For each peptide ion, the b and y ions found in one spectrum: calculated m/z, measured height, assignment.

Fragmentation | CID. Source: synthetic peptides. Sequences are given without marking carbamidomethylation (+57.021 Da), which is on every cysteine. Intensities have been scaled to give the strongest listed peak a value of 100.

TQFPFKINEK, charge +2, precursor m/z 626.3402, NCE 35
230.11=29 b2, 276.16=3 y2, 316.19=1 y5 2+, 375.20=2 b6 2+, 377.18=21 b3
390.20=7 y3, 431.74=4 b7 2+, 438.25=9 y7 2+, 474.23=2 b4, 503.28=16 y4
511.79=65 y8 2+, 553.29=9 b9 2+, 575.82=9 y9 2+, 631.38=3 y5, 749.40=4 b6
778.45=7 y6, 862.48=6 b7, 875.50=100 y7, 976.53=7 b8, 1022.57=47 y8
1105.57=20 b9, 1150.63=1 y9

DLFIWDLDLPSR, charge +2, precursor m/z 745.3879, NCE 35
229.12=5 b2, 262.15=1 y2, 359.20=71 y3, 376.19=40 b3, 408.22=1 y7 2+
472.29=34 y4, 489.27=29 b4, 501.26=1 y8 2+, 557.80=2 y9 2+, 587.31=26 y5
631.33=24 y10 2+, 675.35=20 b5, 687.87=1 y11 2+, 700.40=14 y6, 790.38=7 b6
815.43=40 y7, 903.46=19 b7, 1001.51=100 y8, 1018.49=23 b8, 1114.59=29 y9
1131.57=63 b9, 1228.62=1 b10, 1261.66=6 y10, 1315.66=1 b11

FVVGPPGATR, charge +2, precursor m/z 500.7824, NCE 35
175.12=2 y1, 247.14=56 b2, 251.14=1 y5 2+, 276.17=1 y2, 299.67=29 y6 2+
328.18=2 y7 2+, 346.21=20 b3, 347.20=3 y3, 377.71=55 y8 2+, 403.23=21 b4
404.23=5 y4, 427.25=2 y9 2+, 501.28=1 y5, 597.34=1 b6, 598.33=50 y6
654.36=1 b7, 655.35=67 y7, 725.40=1 b8, 754.42=100 y8, 826.45=2 b9
853.49=1 y9

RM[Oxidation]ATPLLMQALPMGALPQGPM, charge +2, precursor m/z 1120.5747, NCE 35
375.18=1 b3, 432.19=1 y4, 476.23=3 b4, 529.24=54 y5, 565.30=1 b10 2+
573.28=1 b5, 642.33=8 y6, 670.36=1 b12 2+, 686.37=3 b6, 713.37=1 y7
764.40=1 b14 2+, 770.39=3 y8, 799.45=7 b7, 799.91=7 b15 2+, 901.43=1 y9
904.98=1 b17 2+, 930.49=9 b8, 969.01=6 b18 2+, 997.52=4 b19 2+, 998.48=100 y10
1046.05=1 b20 2+, 1058.55=7 b9, 1111.56=2 y11, 1129.59=5 b10, 1182.60=3 y12
1242.67=89 b11, 1310.66=4 y13, 1339.72=1 b12, 1441.70=4 y14, 1470.76=6 b13
1527.78=2 b14, 1554.78=2 y15, 1598.82=9 b15, 1667.87=1 y16, 1711.91=56 b16
1764.92=4 y17, 1808.96=1 b17, 1865.97=1 y18, 1937.01=1 y19, 1937.02=1 b18
1994.04=1 b19

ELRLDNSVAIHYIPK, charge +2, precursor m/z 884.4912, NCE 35
357.25=3 y3, 399.24=1 b3, 421.25=1 y7 2+, 464.25=1 b8 2+, 499.77=6 b9 2+
512.32=2 b4, 514.30=1 y9 2+, 520.31=4 y4, 556.31=1 b10 2+, 571.32=1 y10 2+
624.84=41 b11 2+, 627.35=14 b5, 657.37=6 y5, 685.38=1 y12 2+, 706.37=100 b12 2+
741.39=4 b6, 762.91=41 b13 2+, 763.43=42 y13 2+, 770.46=2 y6, 811.44=7 b14 2+
819.97=33 y14 2+, 828.42=2 b7, 841.49=4 y7, 927.49=5 b8, 940.56=2 y8
998.53=6 b9, 1027.59=2 y9, 1111.61=27 b10, 1141.64=7 y10, 1248.67=7 b11
1256.66=1 y11, 1369.75=1 y12, 1411.73=6 b12, 1524.82=27 b13, 1525.85=15 y13
1621.87=1 b14, 1638.93=1 y14

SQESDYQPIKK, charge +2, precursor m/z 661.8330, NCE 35
216.10=34 b2, 275.21=21 y2, 307.21=2 y5 2+, 345.14=30 b3, 388.29=13 y3
432.17=19 b4, 446.25=16 y7 2+, 485.34=98 y4, 547.20=67 b5, 554.29=80 y9 2+
613.40=23 y5, 618.32=54 y10 2+, 710.26=17 b6, 776.47=100 y6, 838.32=30 b7
891.49=36 y7, 935.37=6 b8, 978.53=73 y8, 1048.46=18 b9, 1107.57=88 y9
1176.55=26 b10

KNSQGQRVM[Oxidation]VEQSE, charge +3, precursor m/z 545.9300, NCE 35
235.09=5 y2, 243.15=1 b2, 258.13=1 b5 2+, 330.18=1 b3, 363.15=2 y3
400.21=1 b7 2+, 449.75=1 b8 2+, 458.24=1 b4, 492.19=6 y4, 497.24=35 y8 2+
515.26=1 b5, 523.26=5 b9 2+, 561.27=1 y9 2+, 572.80=7 b10 2+, 591.26=1 y5
637.32=12 b11 2+, 643.32=2 b6, 653.81=1 y11 2+, 697.32=1 y12 2+, 701.35=39 b12 2+
738.30=1 y6, 744.86=100 b13 2+, 754.34=8 y13 2+, 799.42=1 b7, 837.37=1 y7
898.49=1 b8, 993.47=1 y8, 1045.52=1 b9, 1121.53=1 y9, 1144.59=1 b10
1273.63=1 b11

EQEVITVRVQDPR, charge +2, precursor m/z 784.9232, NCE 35
258.11=1 b2, 272.17=50 y2, 387.15=1 b3, 387.20=1 y3, 435.25=1 y7 2+
478.26=1 b8 2+, 486.22=2 b4, 515.26=1 y4, 542.32=1 y9 2+, 591.83=1 b10 2+
591.85=1 y10 2+, 599.30=1 b5, 614.33=1 y5, 649.34=1 b11 2+, 656.37=1 y11 2+
700.35=2 b6, 720.40=3 y12 2+, 770.43=1 y6, 869.50=1 y7, 955.52=1 b8
970.54=1 y8, 1054.59=1 b9, 1083.63=1 y9, 1182.65=1 b10, 1182.70=1 y10
1297.67=100 b11, 1394.73=1 b12, 1439.80=1 y12

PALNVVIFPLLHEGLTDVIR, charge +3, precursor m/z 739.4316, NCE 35
282.18=8 b3, 288.20=1 y2, 302.18=2 y5 2+, 387.23=6 y7 2+, 387.27=6 y3
396.22=11 b4, 495.29=22 b5, 502.30=4 y4, 520.28=10 y9 2+, 594.36=15 b6
603.35=11 y5, 633.36=4 y11 2+, 657.90=11 b12 2+, 681.89=32 y12 2+, 707.45=19 b7
716.43=9 y6, 722.42=45 b13 2+, 755.42=37 y13 2+, 773.45=12 y7, 807.47=1 b15 2+
811.97=40 y14 2+, 854.51=4 b8, 861.50=100 y15 2+, 902.49=17 y8, 911.04=24 y16 2+
915.51=6 b17 2+, 951.57=6 b9, 965.05=3 b18 2+, 1021.59=6 b19 2+, 1039.55=15 y9
1060.12=8 y19 2+, 1064.65=5 b10, 1152.64=3 y10, 1177.73=4 b11, 1265.72=1 y11
1314.79=1 b12, 1362.77=5 y12, 1509.84=2 y13, 1622.93=1 y14

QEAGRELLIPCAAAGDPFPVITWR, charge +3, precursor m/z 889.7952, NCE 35
258.11=1 b2, 288.17=1 y4 2+, 329.15=4 b3, 361.20=2 y2, 386.17=3 b4
386.23=3 y6 2+, 392.70=1 b7 2+, 449.24=2 b8 2+, 462.25=10 y3, 505.79=1 b9 2+
508.29=12 y8 2+, 542.27=3 b5, 554.31=2 b10 2+, 575.33=9 y4, 594.31=4 y10 2+
634.33=1 b11 2+, 665.35=5 y12 2+, 669.85=4 b12 2+, 671.31=5 b6, 674.40=3 y5
705.36=15 b13 2+, 740.88=22 b14 2+, 769.39=14 b15 2+, 771.45=21 y6, 780.89=1 y14 2+
784.39=6 b7, 826.91=33 b16 2+, 829.41=100 y15 2+, 875.43=7 b17 2+, 897.48=5 b8
918.52=4 y7, 942.50=2 y17 2+, 948.97=7 b18 2+, 997.49=2 b19 2+, 1010.56=78 b9
1015.57=51 y8, 1047.03=5 b20 2+, 1063.56=3 y19 2+, 1103.57=30 b21 2+, 1130.60=13 y9
1141.61=1 y20 2+, 1187.62=24 y10, 1205.64=1 y22 2+, 1247.13=3 b23 2+, 1258.66=8 y11
1267.65=1 b11, 1329.69=4 y12, 1338.68=2 b12, 1400.73=1 y13, 1409.72=1 b13
1480.76=1 b14, 1537.78=2 b15, 1652.81=3 b16, 1657.82=1 y15, 1770.90=1 y16

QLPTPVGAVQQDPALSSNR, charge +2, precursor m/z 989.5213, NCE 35
289.16=1 y2, 339.20=1 b3, 376.19=4 y3, 440.25=1 b4, 463.23=14 y4
494.25=1 y9 2+, 537.30=1 b5, 558.28=1 y10 2+, 576.31=6 y5, 636.37=2 b6
647.35=1 y6, 671.84=1 y13 2+, 693.39=1 b7, 721.37=1 y14 2+, 744.40=63 y7
764.43=2 b8, 769.90=44 y15 2+, 820.42=1 y16 2+, 859.43=18 y8, 863.50=4 b9
868.95=100 y17 2+, 1115.54=22 y10, 1119.62=2 b11, 1214.61=10 y11, 1234.64=14 b12
1285.65=4 y12, 1331.70=1 b13, 1342.67=25 y13, 1402.73=1 b14, 1441.74=1 y14
1515.82=3 b15, 1538.79=10 y15, 1602.85=1 b16, 1639.84=1 y16, 1689.88=1 b17
1736.89=3 y17, 1803.92=1 b18

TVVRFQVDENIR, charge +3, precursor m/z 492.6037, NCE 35
175.12=1 y1, 201.12=7 b2, 228.65=1 b4 2+, 266.15=1 y4 2+, 288.20=1 y2
300.19=1 b3, 302.18=1 b5 2+, 323.66=1 y5 2+, 366.21=2 b6 2+, 373.20=1 y6 2+
402.25=2 y3, 415.75=3 b7 2+, 437.22=1 y7 2+, 456.29=1 b4, 473.26=1 b8 2+
510.76=1 y8 2+, 531.29=2 y4, 537.78=1 b9 2+, 588.81=2 y9 2+, 594.80=1 b10 2+
603.36=1 b5, 638.34=100 y10 2+, 646.32=4 y5, 651.35=1 b11 2+, 687.88=1 y11 2+
731.42=1 b6, 745.38=2 y6, 830.49=1 b7, 873.44=1 y7, 945.52=1 b8
1020.51=1 y8, 1074.56=1 b9, 1188.60=1 b10